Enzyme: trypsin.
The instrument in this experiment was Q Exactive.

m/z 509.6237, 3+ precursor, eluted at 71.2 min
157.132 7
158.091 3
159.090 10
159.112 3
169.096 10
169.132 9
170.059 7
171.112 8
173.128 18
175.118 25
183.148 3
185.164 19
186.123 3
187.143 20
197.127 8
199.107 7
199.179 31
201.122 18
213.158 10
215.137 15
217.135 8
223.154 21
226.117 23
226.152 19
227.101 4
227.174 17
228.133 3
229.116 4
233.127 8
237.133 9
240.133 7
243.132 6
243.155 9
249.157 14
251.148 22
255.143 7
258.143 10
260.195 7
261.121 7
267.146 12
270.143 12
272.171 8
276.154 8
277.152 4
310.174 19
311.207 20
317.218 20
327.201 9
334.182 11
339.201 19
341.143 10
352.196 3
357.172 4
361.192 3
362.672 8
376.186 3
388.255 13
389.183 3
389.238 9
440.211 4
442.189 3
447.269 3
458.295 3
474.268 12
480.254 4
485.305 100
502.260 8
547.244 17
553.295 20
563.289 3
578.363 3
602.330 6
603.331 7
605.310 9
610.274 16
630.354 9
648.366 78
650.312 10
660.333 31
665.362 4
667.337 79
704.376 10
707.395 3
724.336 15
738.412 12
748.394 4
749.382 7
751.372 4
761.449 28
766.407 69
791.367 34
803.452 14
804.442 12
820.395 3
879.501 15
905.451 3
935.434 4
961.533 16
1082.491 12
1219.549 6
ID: KPTPENVIYPAGLK - 99%
PTMs: none; Formula: C71H115N17O20; Calculated monoisotopic mass: 1525.8504 Da; Order not fixed by the main ion series: K1-P2, P4-E5, L13-K14
Assignments: 485.305 = y5, 667.337 = b6, 648.366 = y6, 766.407 = b7, 761.449 = y7, 226.117 = internal PAG, 553.295 = b5, 317.218 = y3, 310.174 = b3-NH3, 339.201 = internal PAGL, 226.152 = b2, 879.501 = b8, 388.255 = y4, 738.412 = a7, 341.143 = internal PEN, 650.312 = b6-NH3, 327.201 = b3, 243.155 = y5(2+), 749.382 = b7-NH3, 260.195 = y2, 277.152 = b5(2+), 440.211 = internal PENV, 748.394 = b7-H2O, 389.183 = internal YPAG, 442.189 = internal TPEN, 159.112 = y3(2+)